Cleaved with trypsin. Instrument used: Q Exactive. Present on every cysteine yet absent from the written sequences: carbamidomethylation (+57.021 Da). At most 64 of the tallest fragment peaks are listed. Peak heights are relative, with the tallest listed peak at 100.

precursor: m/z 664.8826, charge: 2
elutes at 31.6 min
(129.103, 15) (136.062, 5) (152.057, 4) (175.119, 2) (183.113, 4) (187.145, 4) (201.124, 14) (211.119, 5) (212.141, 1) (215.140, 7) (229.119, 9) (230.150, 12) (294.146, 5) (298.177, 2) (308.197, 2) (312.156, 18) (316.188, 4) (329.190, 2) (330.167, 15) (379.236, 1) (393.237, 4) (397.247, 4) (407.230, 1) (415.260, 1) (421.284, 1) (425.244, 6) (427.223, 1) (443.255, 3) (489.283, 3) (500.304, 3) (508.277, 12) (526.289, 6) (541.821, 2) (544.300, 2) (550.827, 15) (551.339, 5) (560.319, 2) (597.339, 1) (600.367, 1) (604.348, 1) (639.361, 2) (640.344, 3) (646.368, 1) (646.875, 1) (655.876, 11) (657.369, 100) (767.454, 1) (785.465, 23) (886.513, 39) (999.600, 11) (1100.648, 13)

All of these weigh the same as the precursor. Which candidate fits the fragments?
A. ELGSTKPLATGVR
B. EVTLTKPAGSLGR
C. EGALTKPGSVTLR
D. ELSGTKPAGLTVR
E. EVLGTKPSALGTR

Final answer: B, EVTLTKPAGSLGR. Matched ions (b and y): 2 for A, 17 for B, 2 for C, 5 for D and 6 for E.

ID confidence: 0.99
Ions assigned: y1 = 175.119; y5 = 489.283; y6 = 560.319; y7 = 657.369; y7^2+ = 329.190; y8 = 785.465; y8^2+ = 393.237; y9 = 886.513; y10 = 999.600; y10^2+ = 500.304; y11 = 1100.648; y11^2+ = 550.827; y12^2+ = 600.367; b2 = 229.119; b3 = 330.167; b4 = 443.255; b5 = 544.300; y7-H2O = 639.361; y7-NH3 = 640.344; y8-H2O = 767.454; y11-H2O^2+ = 541.821; b3-H2O = 312.156; b4-H2O = 425.244; b5-H2O = 526.289; a2 = 201.124; a4 = 415.260; parent-H2O^2+ = 655.876; int. TL-CO = 187.145; int. TK-H2O = 212.141; int. TL = 215.140; int. TK = 230.150; int. TLT-H2O = 298.177; int. TLT = 316.188